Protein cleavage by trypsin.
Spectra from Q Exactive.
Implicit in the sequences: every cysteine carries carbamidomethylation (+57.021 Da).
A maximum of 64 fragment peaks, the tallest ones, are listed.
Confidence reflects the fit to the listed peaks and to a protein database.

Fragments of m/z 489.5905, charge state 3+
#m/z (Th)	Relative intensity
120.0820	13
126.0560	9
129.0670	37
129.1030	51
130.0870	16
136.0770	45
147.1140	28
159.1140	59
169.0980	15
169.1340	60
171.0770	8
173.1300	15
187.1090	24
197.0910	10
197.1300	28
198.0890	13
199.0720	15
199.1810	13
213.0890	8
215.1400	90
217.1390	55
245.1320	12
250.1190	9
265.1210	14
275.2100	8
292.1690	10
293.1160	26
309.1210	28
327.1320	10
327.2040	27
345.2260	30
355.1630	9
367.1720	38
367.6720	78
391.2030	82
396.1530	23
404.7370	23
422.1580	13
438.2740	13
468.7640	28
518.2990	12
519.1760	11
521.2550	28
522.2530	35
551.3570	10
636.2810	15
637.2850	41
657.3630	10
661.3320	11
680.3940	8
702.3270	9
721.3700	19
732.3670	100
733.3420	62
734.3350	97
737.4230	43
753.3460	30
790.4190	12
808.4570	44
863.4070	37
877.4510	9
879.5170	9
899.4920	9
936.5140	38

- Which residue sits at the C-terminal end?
  K, that is, lysine.

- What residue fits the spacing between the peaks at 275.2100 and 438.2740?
  The gap amounts to 163.0640; the matching residue is tyrosine (Y) at residue mass 163.0633.

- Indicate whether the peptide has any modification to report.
  Nope.

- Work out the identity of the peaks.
  147.1140 = y1+, 275.2100 = y2+, 438.2740 = y3+, 551.3570 = y4+, 680.3940 = y5+, 737.4230 = y6+, 808.4570 = y7+, 404.7370 = y7++, 936.5140 = y9+, 468.7640 = y9++, 518.2990 = y10++, 129.1030 = y1-H2O+, 130.0870 = y1-NH3+, 199.0720 = b2-H2O+, 327.1320 = b3-H2O+, 136.0770 = imm Y

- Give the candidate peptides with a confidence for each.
  ESQSVGAAGELYKK - very high, 99%